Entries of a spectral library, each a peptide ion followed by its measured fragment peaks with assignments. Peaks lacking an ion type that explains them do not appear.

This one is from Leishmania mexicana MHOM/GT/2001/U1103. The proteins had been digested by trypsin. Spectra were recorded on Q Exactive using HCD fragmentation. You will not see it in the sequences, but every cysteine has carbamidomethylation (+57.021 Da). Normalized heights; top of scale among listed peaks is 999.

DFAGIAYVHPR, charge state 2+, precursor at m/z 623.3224
235.106	999	a2
255.145	269	y2-NH3
263.102	423	b2
272.172	437	y2
671.362	541	y5
742.402	791	y6
855.484	142	y7
912.507	459	y8
983.536	150	y9
Confidence in the match: very high, 99%

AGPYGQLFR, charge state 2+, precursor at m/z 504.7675
186.087	68	int(GQ)
226.119	64	b3
233.128	385	int(PY-CO)
261.124	51	int(PY)
299.172	54	int(GQL)
305.160	102	y2-NH3
318.145	29	int(GPY)
322.187	88	y2
349.150	74	int(YGQ)
418.247	53	y3-NH3
435.270	109	y3
440.739	46	y7++
446.199	23	b5
546.306	35	y4-NH3
563.332	99	y4
603.325	54	y5-NH3
620.351	999	y5
766.388	54	y6-NH3
783.415	948	y6
880.470	90	y7
937.492	28	y8
Confidence in the match: very high, 99%